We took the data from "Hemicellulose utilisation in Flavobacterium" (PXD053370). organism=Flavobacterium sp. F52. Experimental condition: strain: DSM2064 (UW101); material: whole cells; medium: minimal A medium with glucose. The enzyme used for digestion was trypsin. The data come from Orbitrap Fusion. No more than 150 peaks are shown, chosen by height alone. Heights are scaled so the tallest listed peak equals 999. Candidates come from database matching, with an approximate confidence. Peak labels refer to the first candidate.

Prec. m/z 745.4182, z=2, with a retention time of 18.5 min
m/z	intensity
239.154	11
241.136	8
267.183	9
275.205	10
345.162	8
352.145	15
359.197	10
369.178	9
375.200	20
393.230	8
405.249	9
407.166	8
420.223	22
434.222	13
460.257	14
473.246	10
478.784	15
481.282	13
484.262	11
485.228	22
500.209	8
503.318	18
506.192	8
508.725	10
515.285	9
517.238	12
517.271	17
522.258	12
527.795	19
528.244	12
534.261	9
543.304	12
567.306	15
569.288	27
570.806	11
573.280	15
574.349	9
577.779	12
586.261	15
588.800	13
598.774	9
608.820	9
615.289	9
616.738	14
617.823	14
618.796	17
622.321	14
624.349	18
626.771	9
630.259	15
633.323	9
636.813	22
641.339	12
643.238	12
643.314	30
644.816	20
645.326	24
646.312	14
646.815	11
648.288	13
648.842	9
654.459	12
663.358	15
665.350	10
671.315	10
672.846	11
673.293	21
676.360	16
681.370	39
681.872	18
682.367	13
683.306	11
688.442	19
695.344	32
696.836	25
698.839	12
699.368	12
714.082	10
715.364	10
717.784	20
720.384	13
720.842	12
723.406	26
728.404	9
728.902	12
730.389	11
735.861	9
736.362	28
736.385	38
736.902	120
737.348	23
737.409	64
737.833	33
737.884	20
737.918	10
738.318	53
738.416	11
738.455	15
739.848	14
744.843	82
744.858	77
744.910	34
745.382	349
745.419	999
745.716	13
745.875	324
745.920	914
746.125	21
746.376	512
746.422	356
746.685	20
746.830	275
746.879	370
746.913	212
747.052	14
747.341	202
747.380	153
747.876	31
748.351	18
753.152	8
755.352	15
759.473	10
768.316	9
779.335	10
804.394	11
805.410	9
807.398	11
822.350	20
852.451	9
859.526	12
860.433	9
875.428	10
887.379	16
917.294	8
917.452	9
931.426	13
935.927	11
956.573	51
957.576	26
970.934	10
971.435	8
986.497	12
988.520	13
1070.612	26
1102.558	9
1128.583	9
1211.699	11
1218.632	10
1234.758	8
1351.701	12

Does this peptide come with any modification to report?
None.

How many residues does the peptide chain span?
Peptide length = 13 residues.

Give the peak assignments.
parent++: 745.42
parent++ isotope: 745.92
parent++ 2nd isotope: 746.42
parent-NH3++: 736.90
parent-NH3++ isotope: 737.41
y(9): 956.57
y(12)++: 681.37
y(9) isotope: 957.58
y(10): 1070.61
b(3): 420.22
y(12)++ isotope: 681.87
y(4): 503.32
y(9)++: 478.78
b(12)-H2O++: 663.36
y(8): 859.53
b(4)-NH3: 517.24
y(12)-NH3++: 672.85
b(2)-H2O: 239.15
y(2): 275.21
b(10): 1102.56
y(5): 574.35
b(4): 534.26
y(11)-NH3++: 608.82

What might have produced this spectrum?
KQYNPTAIADLKK
Certainty: 99%

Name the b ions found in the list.
b3, b4 and b10.

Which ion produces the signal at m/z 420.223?
Peak m/z 420.223 -> b(3): the first 3 residues (KQY), charge 1+.